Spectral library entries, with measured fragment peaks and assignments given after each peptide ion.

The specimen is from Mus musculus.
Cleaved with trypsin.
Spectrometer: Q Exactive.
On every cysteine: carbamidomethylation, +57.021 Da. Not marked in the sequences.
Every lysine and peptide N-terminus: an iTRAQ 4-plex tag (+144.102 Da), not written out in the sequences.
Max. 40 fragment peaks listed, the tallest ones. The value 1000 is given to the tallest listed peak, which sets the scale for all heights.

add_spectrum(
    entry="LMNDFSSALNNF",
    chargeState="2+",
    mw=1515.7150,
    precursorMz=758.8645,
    peak_list=[(120.081, 344, "imm(F)"), (136.076, 44), (145.109, 86, "intact tag"), (157.133, 49), (166.086, 60, "y1+"), (175.119, 55), (184.072, 55), (200.071, 61), (212.066, 67), (221.092, 56), (228.134, 63, "LN internal"), (229.093, 76, "NN internal"), (246.076, 115), (258.193, 136, "b1+"), (263.102, 77, "y2-NH3+"), (280.129, 66, "y2+"), (299.061, 50), (314.113, 59), (360.119, 64), (377.145, 70, "y3-NH3+"), (389.233, 76, "b2+"), (503.277, 145, "b3+"), (617.301, 45), (618.304, 1000, "b4+"), (701.431, 75), (737.377, 86, "a5+"), (765.373, 269, "b5+"), (798.407, 43), (816.459, 67), (834.394, 165, "b6-H2O+"), (852.404, 121, "b6+"), (903.415, 164), (915.526, 96), (921.426, 345, "b7-H2O+"), (939.436, 116, "b7+"), (953.597, 43), (992.464, 213, "b8-H2O+"), (1010.473, 93, "b8+"), (1028.611, 52), (1099.650, 59)]
)
Probability correct: 99%